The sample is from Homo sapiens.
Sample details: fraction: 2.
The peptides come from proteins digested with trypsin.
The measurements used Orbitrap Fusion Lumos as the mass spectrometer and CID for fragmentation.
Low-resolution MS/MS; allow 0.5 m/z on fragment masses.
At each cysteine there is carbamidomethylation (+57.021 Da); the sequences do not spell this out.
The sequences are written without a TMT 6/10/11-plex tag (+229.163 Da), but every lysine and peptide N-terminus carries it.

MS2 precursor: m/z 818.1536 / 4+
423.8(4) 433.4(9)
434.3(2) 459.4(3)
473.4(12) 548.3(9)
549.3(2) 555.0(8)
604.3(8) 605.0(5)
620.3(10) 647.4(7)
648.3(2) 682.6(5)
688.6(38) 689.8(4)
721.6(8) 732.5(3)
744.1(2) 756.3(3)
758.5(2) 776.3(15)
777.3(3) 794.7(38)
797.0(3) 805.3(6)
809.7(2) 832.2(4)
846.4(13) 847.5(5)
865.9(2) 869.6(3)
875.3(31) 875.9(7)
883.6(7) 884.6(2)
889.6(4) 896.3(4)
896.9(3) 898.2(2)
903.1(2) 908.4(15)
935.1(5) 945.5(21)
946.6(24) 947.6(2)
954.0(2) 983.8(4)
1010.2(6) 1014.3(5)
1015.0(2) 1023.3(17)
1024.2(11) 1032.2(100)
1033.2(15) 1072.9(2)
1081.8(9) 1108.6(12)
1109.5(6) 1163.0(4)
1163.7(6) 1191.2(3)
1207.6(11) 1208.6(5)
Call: DQFPEVYVPTVFENYVADIEVDGK plus a calcium ion in place of two protons (+37.947 Da), site not determined
Reliability: good, 90%
Observed mass: 3268.585 Da
Fragment assignments:
423.8(4)(none) 433.4(9)(y2)
434.3(2)(y2 isotope) 459.4(3)(none)
473.4(12)(b2) 548.3(9)(y3)
549.3(2)(y3 isotope) 555.0(8)(b7^2+)
604.3(8)(b8^2+) 605.0(5)(none)
620.3(10)(b3) 647.4(7)(y4)
648.3(2)(y4 isotope) 682.6(5)(none)
688.6(38)(y10^2+) 689.8(4)(none)
721.6(8)(none) 732.5(3)(none)
744.1(2)(none) 756.3(3)(none)
758.5(2)(y5-18) 776.3(15)(none)
777.3(3)(none) 794.7(38)(none)
797.0(3)(none) 805.3(6)(none)
809.7(2)(none) 832.2(4)(none)
846.4(13)(b5) 847.5(5)(b5 isotope)
865.9(2)(none) 869.6(3)(none)
875.3(31)(none) 875.9(7)(none)
883.6(7)(y13^2+) 884.6(2)(none)
889.6(4)(y6) 896.3(4)(none)
896.9(3)(none) 898.2(2)(none)
903.1(2)(none) 908.4(15)(none)
935.1(5)(none) 945.5(21)(b6)
946.6(24)(none) 947.6(2)(none)
954.0(2)(none) 983.8(4)(none)
1010.2(6)(none) 1014.3(5)(none)
1015.0(2)(none) 1023.3(17)(y16-18^2+)
1024.2(11)(none) 1032.2(100)(y16^2+)
1033.2(15)(none) 1072.9(2)(none)
1081.8(9)(y17^2+) 1108.6(12)(b7)
1109.5(6)(b7 isotope) 1163.0(4)(none)
1163.7(6)(none) 1191.2(3)(b18^2+)
1207.6(11)(b8) 1208.6(5)(b8 isotope)